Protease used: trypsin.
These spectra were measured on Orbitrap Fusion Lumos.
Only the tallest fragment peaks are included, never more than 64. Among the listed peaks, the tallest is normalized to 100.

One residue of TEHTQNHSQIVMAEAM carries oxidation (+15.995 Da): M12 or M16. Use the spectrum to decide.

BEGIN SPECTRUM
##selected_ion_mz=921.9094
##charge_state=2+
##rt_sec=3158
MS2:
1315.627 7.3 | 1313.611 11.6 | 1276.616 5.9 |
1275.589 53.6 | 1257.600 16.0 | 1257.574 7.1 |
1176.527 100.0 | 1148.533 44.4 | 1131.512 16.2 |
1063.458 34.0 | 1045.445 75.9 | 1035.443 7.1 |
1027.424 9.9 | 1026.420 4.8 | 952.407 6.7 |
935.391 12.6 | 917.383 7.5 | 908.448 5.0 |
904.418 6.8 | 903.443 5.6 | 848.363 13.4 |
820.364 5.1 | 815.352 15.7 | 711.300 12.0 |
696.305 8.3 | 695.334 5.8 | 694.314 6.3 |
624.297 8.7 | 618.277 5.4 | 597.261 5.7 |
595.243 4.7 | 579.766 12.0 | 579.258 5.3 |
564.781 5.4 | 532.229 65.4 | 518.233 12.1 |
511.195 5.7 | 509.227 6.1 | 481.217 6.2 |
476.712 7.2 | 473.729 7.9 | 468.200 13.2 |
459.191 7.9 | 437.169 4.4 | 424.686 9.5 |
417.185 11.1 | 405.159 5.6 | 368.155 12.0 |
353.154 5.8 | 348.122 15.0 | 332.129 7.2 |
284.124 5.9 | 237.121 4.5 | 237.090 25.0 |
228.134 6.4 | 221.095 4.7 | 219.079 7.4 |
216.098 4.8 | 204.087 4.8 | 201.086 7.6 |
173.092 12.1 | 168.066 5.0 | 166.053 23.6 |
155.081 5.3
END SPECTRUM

The evidence from y1 at 166.053, y2 at 237.090 and y4 at 437.169 fits M16 and not M12. Localized to M16: TEHTQNHSQIVMAEAM(+15.99).

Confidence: 0.99
Assigned peaks:
166.053: y1
237.090: y2
437.169: y4
368.155: b3
597.261: b5
711.300: b6
848.363: b7
935.391: b8
468.200: b8++
1063.458: b9
532.229: b9++
1176.527: b10
173.092: y2-CH4SO
219.079: y2-H2O
348.122: y3-H2O
917.383: b8-H2O
459.191: b8-H2O++
1045.445: b9-H2O
579.766: b10-H2O++
1257.600: b11-H2O
820.364: a7
1148.533: a10
201.086: internal AE
216.098: internal SQ
353.154: internal HSQ
481.217: internal HTQN